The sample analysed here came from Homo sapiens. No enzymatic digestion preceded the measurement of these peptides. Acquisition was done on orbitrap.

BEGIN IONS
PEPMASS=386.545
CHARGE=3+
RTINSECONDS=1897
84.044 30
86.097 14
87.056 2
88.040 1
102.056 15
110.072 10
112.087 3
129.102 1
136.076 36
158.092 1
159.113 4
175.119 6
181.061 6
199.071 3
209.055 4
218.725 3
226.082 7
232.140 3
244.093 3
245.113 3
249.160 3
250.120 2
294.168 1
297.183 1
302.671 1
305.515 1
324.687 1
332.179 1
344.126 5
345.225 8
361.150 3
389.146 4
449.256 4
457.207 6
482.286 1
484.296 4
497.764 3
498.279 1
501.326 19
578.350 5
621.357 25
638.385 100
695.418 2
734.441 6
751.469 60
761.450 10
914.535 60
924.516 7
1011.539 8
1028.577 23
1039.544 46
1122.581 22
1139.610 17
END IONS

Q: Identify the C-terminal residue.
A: R, arginine.

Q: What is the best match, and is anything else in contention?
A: {"ENYIHRIGR": "very high, 99%"}

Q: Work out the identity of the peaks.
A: 638.385 [y5] | 751.469 [y6] | 914.535 [y7] | 136.076 [Y immonium] | 84.044 [E-H2O immonium] | 621.357 [y5-NH3] | 1028.577 [y8] | 501.326 [y4] | 102.056 [a1] | 86.097 [L/I immonium] | 110.072 [H immonium] | 345.225 [y3] | 226.082 [b2-H2O] | 175.119 [y1] | 734.441 [y6-NH3] | 389.146 [b3-H2O] | 484.296 [y4-NH3] | 449.256 [y7-NH3^2] | 232.140 [y2] | 112.087 [R-NH3 immonium] | 244.093 [b2] | 87.056 [N immonium] | 294.168 [internal HR] | 305.515 [y7^3] | 158.092 [y1-NH3]